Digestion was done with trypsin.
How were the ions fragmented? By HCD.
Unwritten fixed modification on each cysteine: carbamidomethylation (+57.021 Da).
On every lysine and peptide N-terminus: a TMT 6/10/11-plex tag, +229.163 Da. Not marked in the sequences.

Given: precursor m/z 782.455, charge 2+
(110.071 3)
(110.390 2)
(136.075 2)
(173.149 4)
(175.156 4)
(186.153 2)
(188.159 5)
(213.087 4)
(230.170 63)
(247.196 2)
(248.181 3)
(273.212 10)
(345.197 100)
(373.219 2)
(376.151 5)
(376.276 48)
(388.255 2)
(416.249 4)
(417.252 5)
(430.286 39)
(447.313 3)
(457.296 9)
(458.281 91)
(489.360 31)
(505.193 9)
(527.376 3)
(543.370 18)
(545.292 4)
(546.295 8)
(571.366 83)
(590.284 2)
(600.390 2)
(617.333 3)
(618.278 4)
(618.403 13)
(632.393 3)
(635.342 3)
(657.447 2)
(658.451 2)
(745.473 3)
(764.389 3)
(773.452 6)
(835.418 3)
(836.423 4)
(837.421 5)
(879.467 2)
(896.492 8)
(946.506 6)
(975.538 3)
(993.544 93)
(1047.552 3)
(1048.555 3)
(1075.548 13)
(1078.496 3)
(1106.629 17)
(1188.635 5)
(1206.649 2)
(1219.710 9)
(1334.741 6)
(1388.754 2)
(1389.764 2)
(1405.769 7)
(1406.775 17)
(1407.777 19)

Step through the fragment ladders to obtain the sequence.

In neutral form, the 2+ precursor at m/z 782.455 has a mass of 1562.895 Da.

y series from the C-terminal end, starting value H2O + H+ (19.018):
y1 376.276: +357.258 = K(+229.16)
y2 489.360: +113.084 = L/I
y3 618.403: +129.043 = E
y5 896.492: +278.089 = maybe D + Y, or F + M, or M + M(+15.99); order not shown
y6 993.544: +97.052 = P
y7 1106.629: +113.085 = L/I
y8 1219.710: +113.081 = L/I
Delta (MH+ - last y): 344.19 = D with the terminal +229.16

b series, read from the N-terminus, starting from a proton (1.007):
b1 345.197: +344.190 = D with the terminal +229.16
b2 458.281: +113.084 = L/I
b3 571.366: +113.085 = L/I
b ion 946.506: +375.140 = a gap of unknown composition
b ion 1075.548: +129.042 = E
b ion 1188.635: +113.087 = L/I
MH+ minus water minus the last b ion: 357.26 = K(+229.16)

Combined: DLLP{278.089}ELK. These steps give only the mass of each gap. Read L as L or I.

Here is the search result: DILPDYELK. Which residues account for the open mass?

- DY: calculated 278.090, observed 278.089
Whole peptide: calculated 1562.896 Da, measured 1562.895.

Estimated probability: 0.99
Peak labels: 345.197 [b1] | 993.544 [y6] | 458.281 [b2] | 571.366 [b3] | 230.170 [cleaved tag] | 376.276 [y1] | 430.286 [a2] | 489.360 [y2] | 543.370 [a3] | 1106.629 [y7] | 618.403 [y3] | 1075.548 [b7] | 1219.710 [y8] | 505.193 [int. PDYE] | 896.492 [y5] | 946.506 [b6] | 773.452 [prec-H2O++] | 376.151 [int. PDY] | 1188.635 [b8] | 618.278 [int. PDYEL] | 213.087 [int. PD] | 975.538 [y6-H2O] | 1048.555 [a7 13C] | 1047.552 [a7] | 136.075 [Imm-Y] | 600.390 [y3-H2O] | 879.467 [y5-NH3]